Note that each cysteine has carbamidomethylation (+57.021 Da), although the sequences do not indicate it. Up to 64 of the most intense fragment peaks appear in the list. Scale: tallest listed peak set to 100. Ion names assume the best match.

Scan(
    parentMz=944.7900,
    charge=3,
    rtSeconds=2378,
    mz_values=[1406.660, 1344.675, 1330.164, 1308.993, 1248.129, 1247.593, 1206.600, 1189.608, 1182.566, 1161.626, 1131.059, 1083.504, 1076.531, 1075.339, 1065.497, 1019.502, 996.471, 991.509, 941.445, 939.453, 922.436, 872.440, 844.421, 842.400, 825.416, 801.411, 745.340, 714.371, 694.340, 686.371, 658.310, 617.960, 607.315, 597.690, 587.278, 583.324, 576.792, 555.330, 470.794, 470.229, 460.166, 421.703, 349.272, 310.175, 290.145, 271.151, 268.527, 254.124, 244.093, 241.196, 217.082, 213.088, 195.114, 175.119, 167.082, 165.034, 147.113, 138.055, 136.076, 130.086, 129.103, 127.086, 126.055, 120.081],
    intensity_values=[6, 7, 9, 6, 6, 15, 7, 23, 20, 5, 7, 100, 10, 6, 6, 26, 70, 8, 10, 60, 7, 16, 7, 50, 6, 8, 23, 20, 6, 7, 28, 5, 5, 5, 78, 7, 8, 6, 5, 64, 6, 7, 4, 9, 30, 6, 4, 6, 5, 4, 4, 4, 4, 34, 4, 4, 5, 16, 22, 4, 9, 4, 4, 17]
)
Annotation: 175.119 y1 +R; 290.145 y2 +D; 587.278 y5 +PAE; 658.310 y6 +A; 745.340 y7 +S; 842.400 y8 +P; 421.703 y8++; 939.453 y9 +P; 470.229 y9++; 996.471 y10 +G; 1083.504 y11 +S; 1182.566 y12 +V; 922.436 y9-NH3; 1065.497 y11-H2O; 195.114 internal PP; 217.082 internal TD; 244.093 internal DQ; 460.166 internal TDDQ; 120.081 imm. F
Putative IDs:
1) INKNVM[Oxidation]SAFGLTDDQVSGPPSAPAEDR (prob. 90%)
Mods: oxidation on M6
Molecular formula: C119H190N34O44S
Mass error: +3.0 ppm
Share of listed intensity explained: 62%
Cleavages seen: 10 of 26
Taxon: Homo sapiens
Neutral mass: 2831.348 Da
Order not shown by the fragments: I1-Q15, P23-E25

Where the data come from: Source species: Homo sapiens. Fragmented using HCD.